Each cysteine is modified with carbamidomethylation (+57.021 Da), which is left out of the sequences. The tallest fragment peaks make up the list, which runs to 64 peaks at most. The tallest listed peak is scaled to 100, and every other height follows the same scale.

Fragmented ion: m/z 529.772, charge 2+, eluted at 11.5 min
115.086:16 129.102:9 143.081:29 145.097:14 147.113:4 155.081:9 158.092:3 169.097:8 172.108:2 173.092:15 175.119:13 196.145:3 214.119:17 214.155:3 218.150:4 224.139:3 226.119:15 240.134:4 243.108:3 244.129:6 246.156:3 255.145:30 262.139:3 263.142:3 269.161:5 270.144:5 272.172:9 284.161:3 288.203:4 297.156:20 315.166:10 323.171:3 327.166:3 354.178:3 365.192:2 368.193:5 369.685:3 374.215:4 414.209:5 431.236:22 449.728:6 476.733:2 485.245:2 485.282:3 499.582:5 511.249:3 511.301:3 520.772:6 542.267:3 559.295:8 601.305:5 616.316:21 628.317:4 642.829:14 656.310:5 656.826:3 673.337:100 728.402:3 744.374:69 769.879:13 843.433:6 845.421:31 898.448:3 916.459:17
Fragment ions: 115.086 is a2; 143.081 is b2; 145.097 is int(AT-CO); 155.081 is int(AT-H2O); 158.092 is y1-NH3; 173.092 is int(AT); 175.119 is y1; 214.119 is b3; 226.119 is int(AAT-H2O); 243.108 is int(GGQ); 244.129 is int(AAT); 246.156 is y2; 297.156 is b4-H2O; 315.166 is b4; 368.193 is b5-H2O; 374.215 is y4; 414.209 is y5-NH3; 431.236 is y5; 449.728 is y11-H2O++; 485.245 is y12-H2O++; 542.267 is y6-NH3; 559.295 is y6; 616.316 is y7; 656.310 is y8-NH3; 673.337 is y8; 744.374 is y9; 845.421 is y10; 898.448 is y11-H2O; 916.459 is y11
Putative peptide: AAATAGGQGGAAR, confident, 99%
Molecular formula: C41H71N17O16; Bonds covered: 10 of 12; Protein's organism: Homo sapiens; Measured neutral mass: 1057.529 Da; Stretches of unproven order: G10-A11

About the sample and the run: The sample originates from Homo sapiens. The peptides result from digestion with trypsin. Fragmentation: HCD.